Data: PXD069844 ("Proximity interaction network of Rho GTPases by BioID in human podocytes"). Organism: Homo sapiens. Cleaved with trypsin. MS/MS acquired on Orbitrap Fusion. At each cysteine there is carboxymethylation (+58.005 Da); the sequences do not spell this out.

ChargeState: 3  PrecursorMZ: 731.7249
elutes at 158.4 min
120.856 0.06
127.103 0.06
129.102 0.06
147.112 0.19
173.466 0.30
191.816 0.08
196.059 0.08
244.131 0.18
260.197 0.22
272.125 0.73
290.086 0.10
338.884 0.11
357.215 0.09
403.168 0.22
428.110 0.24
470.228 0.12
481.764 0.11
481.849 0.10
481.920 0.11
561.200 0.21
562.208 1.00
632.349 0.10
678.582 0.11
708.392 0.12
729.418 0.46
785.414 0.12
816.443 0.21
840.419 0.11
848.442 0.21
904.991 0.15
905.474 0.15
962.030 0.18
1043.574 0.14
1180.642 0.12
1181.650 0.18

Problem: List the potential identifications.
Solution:
- DGVLLCQLLHNLSPGSIDLK | 99%

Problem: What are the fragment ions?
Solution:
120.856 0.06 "unassigned"
127.103 0.06 "unassigned"
129.102 0.06 "y(1)-H2O"
147.112 0.19 "y(1)"
173.466 0.30 "unassigned"
191.816 0.08 "unassigned"
196.059 0.08 "unassigned"
244.131 0.18 "a(3)"
260.197 0.22 "y(2)"
272.125 0.73 "b(3)"
290.086 0.10 "unassigned"
338.884 0.11 "unassigned"
357.215 0.09 "y(3)-H2O"
403.168 0.22 "int. LCQ"
428.110 0.24 "unassigned"
470.228 0.12 "int. PGSID"
481.764 0.11 "unassigned"
481.849 0.10 "unassigned"
481.920 0.11 "unassigned"
561.200 0.21 "unassigned"
562.208 1.00 "unassigned"
632.349 0.10 "y(6)"
678.582 0.11 "unassigned"
708.392 0.12 "unassigned"
729.418 0.46 "y(7)"
785.414 0.12 "unassigned"
816.443 0.21 "y(8)"
840.419 0.11 "unassigned"
848.442 0.21 "y(15)++"
904.991 0.15 "y(16)++"
905.474 0.15 "unassigned"
962.030 0.18 "unassigned"
1043.574 0.14 "y(10)"
1180.642 0.12 "y(11)"
1181.650 0.18 "unassigned"

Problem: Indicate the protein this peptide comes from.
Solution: Guanine nucleotide exchange factor VAV2 (VAV2, P52735), residues 39 to 58.

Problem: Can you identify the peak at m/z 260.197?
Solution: The identity of the m/z 260.197 peak is y(2): the last 2 residues (LK), charge 1+.